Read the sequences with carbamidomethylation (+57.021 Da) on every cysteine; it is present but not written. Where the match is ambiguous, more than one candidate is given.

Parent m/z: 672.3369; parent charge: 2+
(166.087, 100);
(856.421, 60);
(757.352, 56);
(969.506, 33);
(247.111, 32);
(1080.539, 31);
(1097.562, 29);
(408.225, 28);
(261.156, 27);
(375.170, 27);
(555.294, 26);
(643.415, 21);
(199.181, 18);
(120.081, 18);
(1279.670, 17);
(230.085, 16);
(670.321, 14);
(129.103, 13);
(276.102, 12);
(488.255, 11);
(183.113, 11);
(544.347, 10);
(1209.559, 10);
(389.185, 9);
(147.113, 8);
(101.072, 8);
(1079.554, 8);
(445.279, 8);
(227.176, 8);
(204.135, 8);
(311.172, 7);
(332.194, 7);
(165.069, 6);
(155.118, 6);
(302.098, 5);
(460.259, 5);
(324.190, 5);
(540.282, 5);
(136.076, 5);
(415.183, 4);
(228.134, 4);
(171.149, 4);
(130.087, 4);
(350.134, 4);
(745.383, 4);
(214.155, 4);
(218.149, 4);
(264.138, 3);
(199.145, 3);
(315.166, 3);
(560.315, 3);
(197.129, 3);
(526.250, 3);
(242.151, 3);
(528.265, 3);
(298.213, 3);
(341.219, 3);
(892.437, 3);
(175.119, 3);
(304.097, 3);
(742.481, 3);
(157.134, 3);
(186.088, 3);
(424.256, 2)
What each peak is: 147.113 [y1]; 204.135 [y2]; 261.156 [y3]; 408.225 [y4]; 555.294 [y5]; 670.321 [y6]; 757.352 [y7]; 856.421 [y8]; 969.506 [y9]; 1097.562 [y10]; 247.111 [b2]; 375.170 [b3]; 488.255 [b4]; 129.103 [y1-18]; 130.087 [y1-17]; 1079.554 [y10-18]; 1080.539 [y10-17]; 540.282 [y10-18(2+)]; 183.113 [b2-64]; 311.172 [b3-64]; 424.256 [b4-64]; 460.259 [a4]; 214.155 [int. QL-28]; 242.151 [int. QL]; 276.102 [int. M[+15.9949]Q]; 341.219 [int. QLV]; 350.134 [int. SDF]; 389.185 [int. M[+15.9949]QL]; 101.072 [imm. Q]; 120.081 [imm. F]
Interpretation: VM[+15.9949]QLVSDFFGGK [0.99]
Mods: oxidation on M2
Formula: C61H94N14O18S
Mass error: +0.1 ppm
Intensity explained: 62%
Measured neutral mass: 1342.659 Da
Stretches of unproven order: V1-M2

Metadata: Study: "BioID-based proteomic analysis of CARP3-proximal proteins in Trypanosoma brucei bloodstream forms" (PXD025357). Sample species: Trypanosoma brucei. Experimental condition: material: cells; time: bloodstream form. Proteins were digested with trypsin. Tandem mass spectra were obtained on Q Exactive. Fragments with a clear isotope pattern were recalculated as singly charged ions.